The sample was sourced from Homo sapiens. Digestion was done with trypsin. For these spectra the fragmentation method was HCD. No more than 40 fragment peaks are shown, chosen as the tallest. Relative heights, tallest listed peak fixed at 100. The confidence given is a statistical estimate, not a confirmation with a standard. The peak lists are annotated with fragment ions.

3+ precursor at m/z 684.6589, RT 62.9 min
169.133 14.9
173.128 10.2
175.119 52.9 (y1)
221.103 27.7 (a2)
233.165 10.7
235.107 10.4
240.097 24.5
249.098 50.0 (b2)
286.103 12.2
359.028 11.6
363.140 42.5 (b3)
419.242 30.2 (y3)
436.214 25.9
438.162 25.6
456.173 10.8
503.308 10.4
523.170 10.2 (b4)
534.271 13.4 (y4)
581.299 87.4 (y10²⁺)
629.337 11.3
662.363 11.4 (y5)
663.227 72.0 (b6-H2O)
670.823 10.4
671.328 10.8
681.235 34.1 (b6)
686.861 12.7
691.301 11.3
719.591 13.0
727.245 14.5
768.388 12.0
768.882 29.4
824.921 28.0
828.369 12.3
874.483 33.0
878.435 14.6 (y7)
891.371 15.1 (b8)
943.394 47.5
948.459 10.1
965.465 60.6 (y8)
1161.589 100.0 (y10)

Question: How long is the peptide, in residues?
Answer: 18 residues long.

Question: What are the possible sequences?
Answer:
1) [-17.0265]-QHNC[+57.0215]GTPLPVSSEKDMIR	0.99

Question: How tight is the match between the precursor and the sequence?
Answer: Error in ppm: -0.8 (calculated m/z 684.6594).

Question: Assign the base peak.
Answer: m/z 1161.589 is due to y10, that is, the last 10 residues (PVSSEKDMIR), charge 1+.

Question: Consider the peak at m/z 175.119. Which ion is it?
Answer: The signal at m/z 175.119 is annotated y1: the last residue (R), charge 1+.

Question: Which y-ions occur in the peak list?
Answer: y1, y3, y4, y5, y7, y8 and y10.